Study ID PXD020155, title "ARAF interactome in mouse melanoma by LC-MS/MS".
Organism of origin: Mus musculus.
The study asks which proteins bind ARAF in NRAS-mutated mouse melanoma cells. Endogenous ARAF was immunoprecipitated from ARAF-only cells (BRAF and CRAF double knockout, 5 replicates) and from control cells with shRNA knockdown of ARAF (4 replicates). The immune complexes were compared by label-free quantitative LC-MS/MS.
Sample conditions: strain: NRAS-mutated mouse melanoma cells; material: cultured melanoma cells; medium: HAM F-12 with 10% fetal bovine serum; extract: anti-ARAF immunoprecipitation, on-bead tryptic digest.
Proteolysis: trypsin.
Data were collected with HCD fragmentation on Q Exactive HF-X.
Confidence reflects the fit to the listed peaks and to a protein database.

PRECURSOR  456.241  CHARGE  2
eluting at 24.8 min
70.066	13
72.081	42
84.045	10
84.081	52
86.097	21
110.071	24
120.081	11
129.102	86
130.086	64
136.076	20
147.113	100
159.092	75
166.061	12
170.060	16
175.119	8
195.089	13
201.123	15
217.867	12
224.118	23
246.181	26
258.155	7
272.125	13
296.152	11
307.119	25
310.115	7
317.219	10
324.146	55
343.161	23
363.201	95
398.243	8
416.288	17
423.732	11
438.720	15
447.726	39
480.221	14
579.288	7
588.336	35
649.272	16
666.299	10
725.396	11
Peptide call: WHGDVAVK
Probability correct: 0.99
PTMs: none
Calculated mass: 910.4661 Da
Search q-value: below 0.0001
Precursor neutral mass: 910.467 Da
Order taken from the database: G3-D4
Fragment ions: 147.11 = y1; 246.18 = y2; 317.22 = y3; 416.29 = y4; 588.34 = y6; 725.40 = y7; 363.20 = y7^2; 324.15 = b2; 666.30 = b6; 129.10 = y1-H2O; 130.09 = y1-NH3; 296.15 = a2; 447.73 = p-NH3^2; 195.09 = internal HG; 272.13 = internal GDV; 310.12 = internal HGD; 343.16 = internal GDVA; 72.08 = immonium V; 84.08 = immonium K-NH3; 110.07 = immonium H; 159.09 = immonium W